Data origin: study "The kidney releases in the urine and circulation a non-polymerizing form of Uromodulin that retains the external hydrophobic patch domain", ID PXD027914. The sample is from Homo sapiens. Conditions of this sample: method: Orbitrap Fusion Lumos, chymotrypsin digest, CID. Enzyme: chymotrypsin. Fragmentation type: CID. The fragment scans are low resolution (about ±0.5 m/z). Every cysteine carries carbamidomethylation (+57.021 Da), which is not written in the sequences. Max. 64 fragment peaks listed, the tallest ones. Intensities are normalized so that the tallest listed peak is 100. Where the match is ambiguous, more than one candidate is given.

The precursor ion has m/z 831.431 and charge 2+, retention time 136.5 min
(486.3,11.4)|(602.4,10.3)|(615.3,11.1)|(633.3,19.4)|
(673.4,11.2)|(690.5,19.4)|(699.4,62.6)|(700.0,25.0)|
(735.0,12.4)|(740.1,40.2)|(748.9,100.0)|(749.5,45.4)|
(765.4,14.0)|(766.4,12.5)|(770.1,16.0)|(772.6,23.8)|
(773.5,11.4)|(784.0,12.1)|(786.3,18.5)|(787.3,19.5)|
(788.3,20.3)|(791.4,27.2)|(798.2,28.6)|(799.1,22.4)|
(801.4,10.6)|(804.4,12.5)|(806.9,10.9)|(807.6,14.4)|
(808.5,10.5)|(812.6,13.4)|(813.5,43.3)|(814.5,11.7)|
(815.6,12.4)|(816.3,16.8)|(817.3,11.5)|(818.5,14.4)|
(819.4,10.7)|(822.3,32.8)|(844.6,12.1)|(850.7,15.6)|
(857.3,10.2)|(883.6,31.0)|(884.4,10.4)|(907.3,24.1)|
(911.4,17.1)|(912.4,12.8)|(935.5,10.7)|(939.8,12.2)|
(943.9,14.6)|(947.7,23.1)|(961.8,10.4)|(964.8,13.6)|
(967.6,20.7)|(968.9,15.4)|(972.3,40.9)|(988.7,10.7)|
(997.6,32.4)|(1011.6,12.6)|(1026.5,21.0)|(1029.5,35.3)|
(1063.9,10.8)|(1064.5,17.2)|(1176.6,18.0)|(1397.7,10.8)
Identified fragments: 486.3 b5+, 615.3 b6-H2O+, 633.3 b6+, 690.5 b7+, 787.3 b8+, 801.4 y8-NH3+, 818.5 y8+, 822.3 p-H2O++, 844.6 b9+, 972.3 y10+, 1011.6 y11-H2O+, 1029.5 y11+, 1176.6 y12+, 1397.7 b15+
Top hit: AVSVEFGPGPGTGQLVF, 90%
Calculated mass: 1660.8461 Da
Explained intensity: 21%
Source protein: Multimerin-2 (MMRN2, Q9H8L6)
Residues: 873-889
Measured neutral mass: 1660.847 Da
Residues whose order the peaks leave open: A1-E5, P10-L15, V16-F17